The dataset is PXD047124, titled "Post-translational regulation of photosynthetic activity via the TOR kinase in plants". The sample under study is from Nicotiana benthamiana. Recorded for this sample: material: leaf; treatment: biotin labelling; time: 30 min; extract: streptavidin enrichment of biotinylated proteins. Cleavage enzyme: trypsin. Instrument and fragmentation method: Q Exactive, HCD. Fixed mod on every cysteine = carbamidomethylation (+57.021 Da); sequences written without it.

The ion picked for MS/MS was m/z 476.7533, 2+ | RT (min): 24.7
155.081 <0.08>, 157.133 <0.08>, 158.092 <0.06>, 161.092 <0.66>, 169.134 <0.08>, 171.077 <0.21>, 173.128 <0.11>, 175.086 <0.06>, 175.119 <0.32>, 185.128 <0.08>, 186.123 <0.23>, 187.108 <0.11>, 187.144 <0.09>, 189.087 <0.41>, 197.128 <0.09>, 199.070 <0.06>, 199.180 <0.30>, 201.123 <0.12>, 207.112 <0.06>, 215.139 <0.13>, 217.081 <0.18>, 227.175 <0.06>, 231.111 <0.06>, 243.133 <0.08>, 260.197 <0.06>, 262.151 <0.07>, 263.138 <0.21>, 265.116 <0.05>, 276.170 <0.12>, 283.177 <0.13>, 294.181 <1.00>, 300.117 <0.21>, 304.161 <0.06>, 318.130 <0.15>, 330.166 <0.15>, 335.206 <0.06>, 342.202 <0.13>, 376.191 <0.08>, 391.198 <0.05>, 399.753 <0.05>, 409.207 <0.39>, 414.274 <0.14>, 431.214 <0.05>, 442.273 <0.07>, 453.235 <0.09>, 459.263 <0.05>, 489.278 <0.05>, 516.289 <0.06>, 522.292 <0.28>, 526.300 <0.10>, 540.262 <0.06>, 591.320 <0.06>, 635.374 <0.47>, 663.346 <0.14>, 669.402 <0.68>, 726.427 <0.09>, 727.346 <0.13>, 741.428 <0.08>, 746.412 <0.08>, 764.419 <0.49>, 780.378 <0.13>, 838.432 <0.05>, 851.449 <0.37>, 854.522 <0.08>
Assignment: TSELIDFK - 0.99
Modified residues: none; Monoisotopic mass: 951.4913 Da; Matched intensity: 58%; Backbone bonds with an ion: 6 of 7; Neutral mass: 951.492 Da; Order not shown by the fragments: F7-K8
Marked peaks: 161.092 a2+; 171.077 b2-H2O+; 189.087 b2+; 199.070 internal-SE-H2O; 199.180 internal-LI-CO; 215.139 internal-EL-CO; 217.081 internal-SE; 227.175 internal-LI; 243.133 internal-EL; 276.170 y2-H2O+; 294.181 y2+; 300.117 b3-H2O+; 318.130 b3+; 330.166 internal-SEL; 342.202 internal-LID; 391.198 y3-H2O+; 409.207 y3+; 431.214 b4+; 522.292 y4+; 635.374 y5+; 746.412 y6-H2O+; 764.419 y6+; 851.449 y7+